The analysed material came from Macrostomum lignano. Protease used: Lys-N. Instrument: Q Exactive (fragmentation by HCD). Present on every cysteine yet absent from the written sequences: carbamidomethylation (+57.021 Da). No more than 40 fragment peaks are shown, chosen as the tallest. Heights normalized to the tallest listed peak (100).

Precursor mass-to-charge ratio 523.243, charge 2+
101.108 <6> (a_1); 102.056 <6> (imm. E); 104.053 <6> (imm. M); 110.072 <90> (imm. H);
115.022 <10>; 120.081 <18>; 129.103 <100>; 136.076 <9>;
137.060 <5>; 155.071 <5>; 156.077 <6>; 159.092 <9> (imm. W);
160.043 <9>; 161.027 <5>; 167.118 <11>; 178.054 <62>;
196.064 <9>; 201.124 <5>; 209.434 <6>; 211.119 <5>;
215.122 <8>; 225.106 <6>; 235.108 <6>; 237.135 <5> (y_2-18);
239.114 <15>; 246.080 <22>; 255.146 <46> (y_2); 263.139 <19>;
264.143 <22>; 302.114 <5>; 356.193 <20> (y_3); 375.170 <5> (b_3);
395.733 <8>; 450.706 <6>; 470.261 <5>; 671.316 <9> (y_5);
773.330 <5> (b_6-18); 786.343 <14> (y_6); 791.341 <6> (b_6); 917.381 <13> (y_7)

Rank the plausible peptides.
KMDWETHV, probability 0.99

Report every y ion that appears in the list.
y2, y3, y5, y6 and y7.

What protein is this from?
EF-hand domain-containing protein (BOX15_Mlig031539g2, A0A267GKA7), residues 161 to 168.

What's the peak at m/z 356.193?
Ion y_3 is the peak at m/z 356.193: the last 3 residues (THV), charge 1+.

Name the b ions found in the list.
b3 and b6.